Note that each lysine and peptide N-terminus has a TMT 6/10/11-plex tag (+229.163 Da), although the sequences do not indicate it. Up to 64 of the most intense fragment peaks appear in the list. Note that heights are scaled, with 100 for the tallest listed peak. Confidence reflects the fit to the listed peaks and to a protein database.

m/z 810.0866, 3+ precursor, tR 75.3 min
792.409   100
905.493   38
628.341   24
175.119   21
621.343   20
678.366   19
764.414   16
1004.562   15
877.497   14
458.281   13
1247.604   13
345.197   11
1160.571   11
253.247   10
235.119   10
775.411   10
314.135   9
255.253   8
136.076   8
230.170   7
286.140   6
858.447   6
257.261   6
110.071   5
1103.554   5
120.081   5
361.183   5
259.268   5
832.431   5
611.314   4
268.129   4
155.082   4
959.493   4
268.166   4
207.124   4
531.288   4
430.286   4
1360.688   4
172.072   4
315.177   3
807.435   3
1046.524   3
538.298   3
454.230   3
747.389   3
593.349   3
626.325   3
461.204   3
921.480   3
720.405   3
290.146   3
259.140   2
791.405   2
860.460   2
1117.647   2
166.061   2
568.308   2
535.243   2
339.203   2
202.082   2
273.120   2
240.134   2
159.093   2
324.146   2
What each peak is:
y1+ +R: 175.12
y2+ +D: 290.15
y3+ +A: 361.18
y5+ +GI: 531.29
y6+ +P: 628.34
y7+ +F: 775.41
b1+ +D: 345.20
b2+ +L: 458.28
b3+ +Y: 621.34
b4+ +G: 678.37
b5+ +N: 792.41
b6+ +I: 905.49
b7+ +V: 1004.56
b8+ +L: 1117.65
y2-NH3+: 273.12
y6-NH3+: 611.31
y8-CH4SO+: 858.45
y9-CH4SO+: 959.49
y10-CH4SO+: 1046.52
y11-CH4SO+: 1103.55
y12-CH4SO+: 1160.57
y13-CH4SO+: 1247.60
y14-CH4SO+: 1360.69
a2+: 430.29
a3+: 593.35
a5+: 764.41
a6+: 877.50
internal PG: 155.08
internal GN: 172.07
internal SGG: 202.08
internal PGI: 268.17
internal PGIA: 339.20
internal PGIAD: 454.23
imm. F: 120.08
imm. Y: 136.08
whole tag: 230.17
Potential peptides:
1) DLYGNIVLSGGSTM[Oxidation]FPGIADR | 99%
Chemical formula: C104[13C]4H171N26[15N]O34S; Theoretical neutral mass: 2427.2307 Da; Matched intensity: 78%; Bonds covered: 14 of 20; Residues whose order the peaks leave open: S9-M14, G17-I18

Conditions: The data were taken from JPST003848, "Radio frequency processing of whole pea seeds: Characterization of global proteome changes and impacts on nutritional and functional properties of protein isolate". Source species: Lathyrus oleraceus subsp. oleraceus. Experimental condition: material: seed protein isolate. Proteolysis was carried out with trypsin. Instrument: Q Exactive.